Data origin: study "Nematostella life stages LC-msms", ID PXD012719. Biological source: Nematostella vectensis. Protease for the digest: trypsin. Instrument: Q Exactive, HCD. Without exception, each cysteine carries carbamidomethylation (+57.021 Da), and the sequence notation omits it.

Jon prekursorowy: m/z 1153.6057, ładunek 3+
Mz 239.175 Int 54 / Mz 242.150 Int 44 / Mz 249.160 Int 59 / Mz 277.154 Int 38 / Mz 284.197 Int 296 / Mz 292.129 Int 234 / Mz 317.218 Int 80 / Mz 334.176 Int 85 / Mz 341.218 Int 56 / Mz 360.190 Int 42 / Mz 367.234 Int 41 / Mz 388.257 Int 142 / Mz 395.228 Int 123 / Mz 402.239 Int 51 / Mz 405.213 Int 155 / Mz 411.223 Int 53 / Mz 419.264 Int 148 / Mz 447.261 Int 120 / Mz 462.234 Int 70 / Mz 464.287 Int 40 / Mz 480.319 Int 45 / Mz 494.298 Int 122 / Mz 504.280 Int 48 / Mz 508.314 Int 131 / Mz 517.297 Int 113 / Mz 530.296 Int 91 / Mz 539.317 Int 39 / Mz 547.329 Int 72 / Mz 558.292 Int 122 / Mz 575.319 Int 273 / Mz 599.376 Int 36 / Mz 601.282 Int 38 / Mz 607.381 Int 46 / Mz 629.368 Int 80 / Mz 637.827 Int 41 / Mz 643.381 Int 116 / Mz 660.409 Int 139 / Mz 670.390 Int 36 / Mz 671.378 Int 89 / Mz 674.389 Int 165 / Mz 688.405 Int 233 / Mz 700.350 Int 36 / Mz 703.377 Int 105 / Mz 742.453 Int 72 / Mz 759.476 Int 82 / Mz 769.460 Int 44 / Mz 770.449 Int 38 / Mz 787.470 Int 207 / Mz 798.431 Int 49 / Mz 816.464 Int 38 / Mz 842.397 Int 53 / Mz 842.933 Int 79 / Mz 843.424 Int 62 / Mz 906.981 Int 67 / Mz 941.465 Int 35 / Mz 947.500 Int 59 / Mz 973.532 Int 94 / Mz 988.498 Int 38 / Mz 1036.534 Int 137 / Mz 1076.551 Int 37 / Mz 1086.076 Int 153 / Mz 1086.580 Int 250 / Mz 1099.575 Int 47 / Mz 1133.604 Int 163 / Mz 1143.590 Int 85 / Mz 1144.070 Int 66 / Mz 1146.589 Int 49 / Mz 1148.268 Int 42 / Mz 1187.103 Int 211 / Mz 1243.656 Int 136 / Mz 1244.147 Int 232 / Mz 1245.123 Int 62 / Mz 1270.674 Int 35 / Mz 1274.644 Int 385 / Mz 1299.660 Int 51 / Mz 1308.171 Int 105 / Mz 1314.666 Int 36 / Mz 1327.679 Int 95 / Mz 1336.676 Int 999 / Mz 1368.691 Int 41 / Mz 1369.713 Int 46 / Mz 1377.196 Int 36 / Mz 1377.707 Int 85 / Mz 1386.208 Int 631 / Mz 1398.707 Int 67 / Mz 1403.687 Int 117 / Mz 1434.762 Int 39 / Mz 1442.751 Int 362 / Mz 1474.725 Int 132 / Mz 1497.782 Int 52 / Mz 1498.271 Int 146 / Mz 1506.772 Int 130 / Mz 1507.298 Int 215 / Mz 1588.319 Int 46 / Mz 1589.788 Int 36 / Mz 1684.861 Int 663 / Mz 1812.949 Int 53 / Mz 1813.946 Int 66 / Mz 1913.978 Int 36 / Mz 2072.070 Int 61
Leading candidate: LGLYQLVGEISDVGTTKPIAEPTEMLWEAGIK
Certainty: 99%
Mods: none; Formula: C157H252N36O49S; Calculated monoisotopic mass: 3457.8055 Da; Precursor mass error: -2.9 ppm; Observed mass: 3457.795 Da
Identified fragments: 317.218 (y3), 388.257 (y4), 517.297 (y5), 703.377 (y6), 816.464 (y7), 947.500 (y8), 1076.551 (y9), 1274.644 (y11), 637.827 (y11²⁺), 1403.687 (y12), 1474.725 (y13), 1684.861 (y15), 842.933 (y15²⁺), 1812.949 (y16), 906.981 (y16²⁺), 2072.070 (y19), 1036.534 (y19²⁺), 1086.076 (y20²⁺), 1143.590 (y21²⁺), 1187.103 (y22²⁺), 1243.656 (y23²⁺), 1308.171 (y24²⁺), 1336.676 (y25²⁺), 1386.208 (y26²⁺), 1442.751 (y27²⁺), 1506.772 (y28²⁺), 1588.319 (y29²⁺), 284.197 (b3), 447.261 (b4), 575.319 (b5), 688.405 (b6), 787.470 (b7), 973.532 (b9), 1299.660 (y24-NH3²⁺), 1327.679 (y25-H2O²⁺), 1377.196 (y26-H2O²⁺), 1377.707 (y26-NH3²⁺), 1497.782 (y28-H2O²⁺), 1498.271 (y28-NH3²⁺), 558.292 (b5-NH3), 670.390 (b6-H2O), 671.378 (b6-NH3), 769.460 (b7-H2O), 770.449 (b7-NH3), 1270.674 (b12-H2O), 419.264 (a4), 660.409 (a6), 759.476 (a7), 242.150 (QL internal), 249.160 (LY-CO internal), 277.154 (LY internal), 292.129 (YQ internal), 334.176 (GLY internal), 341.218 (QLV internal), 405.213 (LYQ internal), 411.223 (PIAE internal), 462.234 (GLYQ internal), 504.280 (YQLV internal), 1086.580 (y20²⁺+i), 1244.147 (y23²⁺+i), 1813.946 (y16+i)